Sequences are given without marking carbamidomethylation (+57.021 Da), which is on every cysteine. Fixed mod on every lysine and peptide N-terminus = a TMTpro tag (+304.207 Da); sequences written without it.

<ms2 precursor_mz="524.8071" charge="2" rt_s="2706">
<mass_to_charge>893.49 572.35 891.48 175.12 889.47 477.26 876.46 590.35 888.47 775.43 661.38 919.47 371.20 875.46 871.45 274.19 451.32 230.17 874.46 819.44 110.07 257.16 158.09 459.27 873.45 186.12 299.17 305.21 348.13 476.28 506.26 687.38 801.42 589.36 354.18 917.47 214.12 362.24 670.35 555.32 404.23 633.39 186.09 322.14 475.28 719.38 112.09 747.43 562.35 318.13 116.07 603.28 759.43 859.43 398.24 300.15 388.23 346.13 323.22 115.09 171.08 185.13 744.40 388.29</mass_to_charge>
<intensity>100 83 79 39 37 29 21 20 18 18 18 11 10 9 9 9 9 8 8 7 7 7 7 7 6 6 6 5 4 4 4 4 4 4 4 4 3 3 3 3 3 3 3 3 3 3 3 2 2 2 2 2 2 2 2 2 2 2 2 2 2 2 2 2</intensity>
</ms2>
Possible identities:
1) GDLANVR (prob. 0.99)
Precursor mass error: -0.1 ppm | Matched intensity: 41% | Backbone bonds with an ion: 6 of 6 | Protein match: Dynactin subunit 5 (Dctn5, Q9QZB9) | Location: 50-56 | Protein's organism: Mus musculus | Observed mass: 1047.600 Da | Order not fixed by the main ion series: none
Assigned peaks: 572.35 [y5], 175.12 [y1], 477.26 [b2], 590.35 [b3], 775.43 [b5], 661.38 [b4], 371.20 [y3-NH3], 274.19 [y2], 257.16 [y2-NH3], 158.09 [y1-NH3], 459.27 [y4], 299.17 [internal-LAN], 305.21 [intact tag], 687.38 [y6], 362.24 [b1], 670.35 [y6-NH3], 555.32 [y5-NH3], 633.39 [a4], 112.09 [imm. R-NH3], 747.43 [a5], 562.35 [a3], 398.24 [internal-LANV], 300.15 [internal-DLA], 388.23 [y3]

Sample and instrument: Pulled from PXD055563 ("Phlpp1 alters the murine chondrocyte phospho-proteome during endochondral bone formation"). Origin (species): Mus musculus. Sample conditions: material: chondrocytes; extract: total protein (unenriched); fraction: 09. Proteins were subjected to digestion with trypsin. Spectra from Orbitrap Fusion Lumos.